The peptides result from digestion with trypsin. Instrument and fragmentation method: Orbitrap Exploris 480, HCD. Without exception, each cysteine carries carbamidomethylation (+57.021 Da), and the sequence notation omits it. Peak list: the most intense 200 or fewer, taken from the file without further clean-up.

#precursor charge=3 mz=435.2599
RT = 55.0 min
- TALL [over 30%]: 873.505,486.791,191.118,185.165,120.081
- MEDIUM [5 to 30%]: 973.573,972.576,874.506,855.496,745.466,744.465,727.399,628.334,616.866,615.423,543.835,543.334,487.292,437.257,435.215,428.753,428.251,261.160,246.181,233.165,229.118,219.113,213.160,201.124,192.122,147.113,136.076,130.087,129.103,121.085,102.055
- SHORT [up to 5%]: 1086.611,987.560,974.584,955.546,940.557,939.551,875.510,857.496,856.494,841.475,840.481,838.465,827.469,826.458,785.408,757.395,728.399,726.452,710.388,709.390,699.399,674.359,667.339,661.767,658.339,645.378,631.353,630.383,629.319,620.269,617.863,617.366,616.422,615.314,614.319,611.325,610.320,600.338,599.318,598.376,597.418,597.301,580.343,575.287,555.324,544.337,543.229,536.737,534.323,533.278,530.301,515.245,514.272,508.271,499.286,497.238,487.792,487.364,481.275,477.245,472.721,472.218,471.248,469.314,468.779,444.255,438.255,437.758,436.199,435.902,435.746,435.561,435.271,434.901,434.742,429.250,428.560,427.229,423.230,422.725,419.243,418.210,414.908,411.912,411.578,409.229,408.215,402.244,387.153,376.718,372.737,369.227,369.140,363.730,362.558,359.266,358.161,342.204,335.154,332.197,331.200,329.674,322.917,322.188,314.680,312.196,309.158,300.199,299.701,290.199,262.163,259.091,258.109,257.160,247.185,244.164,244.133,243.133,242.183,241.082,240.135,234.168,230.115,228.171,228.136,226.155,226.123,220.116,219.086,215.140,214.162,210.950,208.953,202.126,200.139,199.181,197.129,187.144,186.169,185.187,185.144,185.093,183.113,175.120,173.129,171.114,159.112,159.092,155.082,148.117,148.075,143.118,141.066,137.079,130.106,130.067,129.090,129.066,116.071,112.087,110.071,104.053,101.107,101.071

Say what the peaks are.
101.07	imm Q
101.11	imm K
102.06	imm E
120.08	imm F
121.09	imm F iso1
129.10	y1-H2O
130.09	y1-NH3
130.11	y1-H2O iso1
147.11	y1
148.12	y1 iso1
185.17	int(LV-CO)
186.17	int(LV-CO) iso1
191.12	a2
192.12	a2 iso1
201.12	int(VE-CO)
202.13	int(VE-CO) iso1
213.16	int(LV)
214.16	int(LV) iso1
219.11	b2
220.12	b2 iso1
228.17	y2-H2O
229.12	int(VE)
230.12	int(EQ-CO)
233.17	int(FL-CO)
234.17	int(FL-CO) iso1
241.08	int(EE-H2O)
246.18	y2
247.19	y2 iso1
257.16	int(QK)
258.11	int(EQ)
259.09	int(EE)
261.16	int(FL)
262.16	int(FL) iso1
299.70	y5-NH3^2
300.20	y5-NH3^2 iso1
332.20	b3
342.20	int(LVE)
358.16	int(VEE)
359.27	y3
362.56	y9^3
363.73	y6-H2O^2
369.14	int(EEQ-H2O)
372.74	y6^2
387.15	int(EEQ)
411.58	y10^3
411.91	y10^3 iso1
428.25	y7-H2O^2
428.75	y7-H2O^2 iso1
437.26	y7^2
437.76	y7^2 iso1
438.26	y7^2 iso2
469.31	int(QKIV)
471.25	int(LVEE)
486.79	y8^2
487.29	y8^2 iso1
487.36	y4
487.79	y8^2 iso2
499.29	int(EQKI)
515.25	int(EEQK)
534.32	y9-H2O^2
543.33	y9^2
543.84	y9^2 iso1
544.34	y9^2 iso2
615.42	y5
616.42	y5 iso1
616.87	y10^2
617.37	y10^2 iso1
617.86	y10^2 iso2
726.45	y6-H2O
744.47	y6
745.47	y6 iso1
855.50	y7-H2O
856.49	y7-H2O iso1
857.50	y7-H2O iso2
873.51	y7
874.51	y7 iso1
875.51	y7 iso2
955.55	y8-NH3
972.58	y8
973.57	y8 iso1
974.58	y8 iso2

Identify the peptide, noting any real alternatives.
AFLVEEQKIVK 0.99